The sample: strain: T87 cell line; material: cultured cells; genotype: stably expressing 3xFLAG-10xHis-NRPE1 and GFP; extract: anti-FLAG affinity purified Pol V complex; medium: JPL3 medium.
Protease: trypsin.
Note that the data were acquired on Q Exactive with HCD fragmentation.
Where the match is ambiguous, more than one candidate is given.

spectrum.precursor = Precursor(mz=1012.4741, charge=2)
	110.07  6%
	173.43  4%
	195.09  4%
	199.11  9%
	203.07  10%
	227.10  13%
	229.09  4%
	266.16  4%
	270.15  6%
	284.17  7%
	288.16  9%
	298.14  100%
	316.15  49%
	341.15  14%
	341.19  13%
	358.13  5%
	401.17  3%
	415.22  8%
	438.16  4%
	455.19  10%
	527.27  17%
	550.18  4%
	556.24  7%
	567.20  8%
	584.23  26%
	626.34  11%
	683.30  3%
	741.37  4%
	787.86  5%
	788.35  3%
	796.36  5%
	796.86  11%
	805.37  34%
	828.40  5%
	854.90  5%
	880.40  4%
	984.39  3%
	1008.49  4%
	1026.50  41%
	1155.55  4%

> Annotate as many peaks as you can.
284.17 is y2+; 341.19 is y3+; 527.27 is y4+; 626.34 is y5+; 741.37 is y6+; 828.40 is y7+; 1026.50 is y9+; 1155.55 is y10+; 805.37 is y14++; 854.90 is y15++; 203.07 is b2+; 316.15 is b3+; 415.22 is b4+; 266.16 is y2-H2O+; 1008.49 is y9-H2O+; 796.36 is y14-H2O++; 796.86 is y14-NH3++; 298.14 is b3-H2O+; 288.16 is a3+; 195.09 is internal GH; 199.11 is internal PT; 227.10 is internal PE; 229.09 is internal NN; 341.15 is internal PEN; 358.13 is internal ENN; 401.17 is internal PTSD; 455.19 is internal PENN; 584.23 is internal PENNE; 110.07 is imm H

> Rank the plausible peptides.
DSIVPENNEPTSDVWGHK 99%

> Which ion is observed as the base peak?
m/z 298.14 is b3-H2O+: the first 3 residues (DSI), charge 1+ after loss of water.

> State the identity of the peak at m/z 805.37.
You are looking at y14++ at m/z 805.37, which corresponds to the last 14 residues (PENNEPTSDVWGHK), charge 2+.